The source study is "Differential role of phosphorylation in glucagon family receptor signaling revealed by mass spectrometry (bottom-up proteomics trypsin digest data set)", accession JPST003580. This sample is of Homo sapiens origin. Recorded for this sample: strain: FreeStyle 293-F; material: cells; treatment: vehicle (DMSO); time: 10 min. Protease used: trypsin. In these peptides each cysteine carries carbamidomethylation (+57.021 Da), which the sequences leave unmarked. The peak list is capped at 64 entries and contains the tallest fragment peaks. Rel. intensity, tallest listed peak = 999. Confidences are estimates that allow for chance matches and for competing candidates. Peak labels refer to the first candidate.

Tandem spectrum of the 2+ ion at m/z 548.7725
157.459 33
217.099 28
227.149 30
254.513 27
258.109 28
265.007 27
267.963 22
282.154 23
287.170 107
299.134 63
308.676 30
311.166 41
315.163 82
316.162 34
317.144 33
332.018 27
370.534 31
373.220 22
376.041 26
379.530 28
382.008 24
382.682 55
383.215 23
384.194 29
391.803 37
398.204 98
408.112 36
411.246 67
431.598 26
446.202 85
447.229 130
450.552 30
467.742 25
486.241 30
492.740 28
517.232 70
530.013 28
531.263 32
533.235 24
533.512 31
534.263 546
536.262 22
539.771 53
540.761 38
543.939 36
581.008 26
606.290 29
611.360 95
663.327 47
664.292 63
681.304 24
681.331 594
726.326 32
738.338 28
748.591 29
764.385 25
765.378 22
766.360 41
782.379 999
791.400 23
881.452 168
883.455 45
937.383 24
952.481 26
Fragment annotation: 287.17 a4; 315.16 b4; 382.68 y7-H2O++; 398.20 b5-H2O; 447.23 y4; 467.74 y9-H2O++; 517.23 y5-NH3; 534.26 y5; 539.77 p-H2O++; 663.33 y6-H2O; 664.29 y6-NH3; 681.33 y6; 782.38 y7; 881.45 y8; 952.48 y9
Best candidate: SGAVTFSSQGR - confident
Molecular formula: C45H73N15O17 | Mass error: -0.4 ppm | Matched intensity: 65% | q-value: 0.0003 | From protein: WD repeat and HMG-box DNA-binding protein 1 (WDHD1, O75717) | Location: 900-910 | Taxon: Homo sapiens | Neutral mass: 1095.530 Da | Order not shown by the fragments: S1-G2, S8-R11